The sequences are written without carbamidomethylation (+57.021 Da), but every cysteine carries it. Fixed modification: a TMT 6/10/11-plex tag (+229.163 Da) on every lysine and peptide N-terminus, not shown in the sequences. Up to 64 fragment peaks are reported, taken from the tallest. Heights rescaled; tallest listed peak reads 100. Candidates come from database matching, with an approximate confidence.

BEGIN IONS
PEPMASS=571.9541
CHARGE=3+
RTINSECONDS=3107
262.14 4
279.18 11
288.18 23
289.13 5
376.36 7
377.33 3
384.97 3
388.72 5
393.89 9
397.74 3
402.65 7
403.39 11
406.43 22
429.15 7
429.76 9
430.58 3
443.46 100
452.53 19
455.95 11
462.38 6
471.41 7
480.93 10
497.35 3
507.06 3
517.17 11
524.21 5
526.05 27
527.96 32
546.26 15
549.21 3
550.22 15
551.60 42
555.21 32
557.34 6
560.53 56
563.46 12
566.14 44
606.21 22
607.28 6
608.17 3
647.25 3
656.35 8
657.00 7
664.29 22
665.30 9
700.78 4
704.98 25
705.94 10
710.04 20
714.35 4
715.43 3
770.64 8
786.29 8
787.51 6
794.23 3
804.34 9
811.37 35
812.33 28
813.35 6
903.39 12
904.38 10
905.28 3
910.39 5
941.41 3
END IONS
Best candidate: DCTPTVFNFDIR (prob. 0.99)
Modified residues: only the fixed ones
Molecular formula: C73[13C]4H117N18[15N]O23S
Monoisotopic mass: 1712.8395 Da
Precursor mass error: +0.6 ppm
Intensity explained: 52%
From protein: Fibroblast growth factor receptor substrate 2 (FRS2, Q8WU20)
Residues: 414-425
Observed mass: 1712.840 Da
Residues whose order the peaks leave open: D1-T3, P4-T5, I11-R12
What each peak is: b6-H2O++ (443.46) | precursor-H2O+++ (566.14) | y6+ (811.37) | y9++ (555.21) | b7++ (526.05) | b10-H2O++ (704.98) | y2+ (288.18) | b3+ (606.21) | y6++ (406.43) | y5+ (664.29) | b6++ (452.53) | y4+ (550.22) | b6+ (903.39) | y7++ (455.95) | b5+ (804.34) | y5+ M+1 (665.30) | b5-H2O+ (786.29) | b9++ (656.35) | b3+ M+1 (607.28) | y7+ (910.39)

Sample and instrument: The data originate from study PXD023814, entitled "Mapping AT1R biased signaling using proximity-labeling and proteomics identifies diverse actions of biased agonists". The sample under study is from Homo sapiens. Conditions of this sample: material: cells (streptavidin-enriched proximity-labeled proteins); genotype: doxycycline-inducible AT1R-APEX overexpression; extract: biotin-streptavidin enrichment; method: TMT multiplexed labeling, Orbitrap. Cleaved with trypsin. Fragmented using CID. Fragment tolerance: 0.5 m/z.